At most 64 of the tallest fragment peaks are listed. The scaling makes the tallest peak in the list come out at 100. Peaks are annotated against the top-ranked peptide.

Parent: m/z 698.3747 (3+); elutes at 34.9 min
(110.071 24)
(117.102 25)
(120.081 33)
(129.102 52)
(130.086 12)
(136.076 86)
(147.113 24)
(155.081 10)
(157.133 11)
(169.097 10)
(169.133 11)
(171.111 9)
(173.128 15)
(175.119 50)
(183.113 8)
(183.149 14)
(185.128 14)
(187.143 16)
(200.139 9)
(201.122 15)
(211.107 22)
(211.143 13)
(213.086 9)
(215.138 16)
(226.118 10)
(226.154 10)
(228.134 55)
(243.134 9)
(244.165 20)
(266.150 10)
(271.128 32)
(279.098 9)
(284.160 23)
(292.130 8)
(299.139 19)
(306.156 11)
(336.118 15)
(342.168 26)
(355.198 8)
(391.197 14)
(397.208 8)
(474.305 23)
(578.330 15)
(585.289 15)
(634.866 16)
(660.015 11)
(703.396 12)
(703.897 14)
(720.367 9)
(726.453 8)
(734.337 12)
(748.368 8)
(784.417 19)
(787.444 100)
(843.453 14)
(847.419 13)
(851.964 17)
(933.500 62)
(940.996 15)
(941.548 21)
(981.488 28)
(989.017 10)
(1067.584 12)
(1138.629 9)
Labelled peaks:
175.119  y1
474.305  y4
578.330  y10^2+
634.866  y11^2+
703.396  y12^2+
787.444  y14^2+
851.964  y15^2+
933.500  y16^2+
228.134  b2
391.197  b3
1067.584  y9-NH3
1138.629  y10-NH3
843.453  y15-NH3^2+
989.017  y17-NH3^2+
211.107  b2-NH3
200.139  a2
157.133  LA-CO internal
169.097  PA internal
183.149  PL-CO internal
185.128  LA internal
211.143  PL internal
292.130  QY internal
306.156  PAH internal
110.071  immonium H
136.076  immonium Y
703.897  y12^2+ iso1
Sequence: VQYEPAHLAPLREDSVLR, high
Calculated mass: 2092.1065 Da; Intensity explained: 51%; Cleavages seen: 8 of 17; Observed mass: 2092.102 Da; Residues the ladder does not order: V1-Q2, P5-A6, A9-D14, S15-L17

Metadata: Fragmentation mode: HCD. No biological sample was used; the peptides were synthesised.